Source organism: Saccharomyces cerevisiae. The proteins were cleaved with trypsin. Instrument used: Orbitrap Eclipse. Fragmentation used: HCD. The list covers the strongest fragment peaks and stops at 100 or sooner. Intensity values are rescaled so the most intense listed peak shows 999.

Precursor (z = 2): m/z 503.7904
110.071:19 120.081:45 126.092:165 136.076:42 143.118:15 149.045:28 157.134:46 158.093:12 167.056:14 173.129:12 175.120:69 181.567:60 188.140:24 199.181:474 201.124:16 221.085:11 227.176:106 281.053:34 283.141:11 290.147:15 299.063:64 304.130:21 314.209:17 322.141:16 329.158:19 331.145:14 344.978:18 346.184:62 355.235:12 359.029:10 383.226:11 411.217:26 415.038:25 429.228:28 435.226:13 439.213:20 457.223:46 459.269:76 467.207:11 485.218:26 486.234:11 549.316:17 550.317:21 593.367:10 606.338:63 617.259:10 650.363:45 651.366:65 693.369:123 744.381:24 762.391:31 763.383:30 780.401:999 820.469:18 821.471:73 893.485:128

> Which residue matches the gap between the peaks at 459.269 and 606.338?
The gap comes to 147.069. The residue that fits is phenylalanine (F), residue mass 147.068.

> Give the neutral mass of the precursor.
Result 1005.566 Da; calc: (m/z − 1.00728) × 2.

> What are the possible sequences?
1. IISSFLGNR, secure, 99%

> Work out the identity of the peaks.
  780.401 y7+
  199.181 a2+
  893.485 y8+
  693.369 y6+
  227.176 b2+
  459.269 y4+
  175.120 y1+
  606.338 y5+
  346.184 y3+
  120.081 imm(F)
  762.391 y7-H2O+
  763.383 y7-NH3+
  304.130 int SSF-H2O
  329.158 y3-NH3+
  314.209 b3+
  201.124 int IS
  322.141 int SSF
  435.226 int ISSF
  158.093 y1-NH3+
  173.129 int IS-CO
  383.226 b4-H2O+

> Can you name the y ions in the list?
y1, y3, y4, y5, y6, y7 and y8.

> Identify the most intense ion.
The ion at m/z 780.401 is y7+, corresponding to the last 7 residues (SSFLGNR), charge 1+.

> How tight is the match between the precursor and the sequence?
Using the theoretical m/z of 503.7876, one obtains an error of +5.5 ppm.

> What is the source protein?
E3 ubiquitin-protein ligase UBR1 (UBR1, P19812), residues 725 to 733.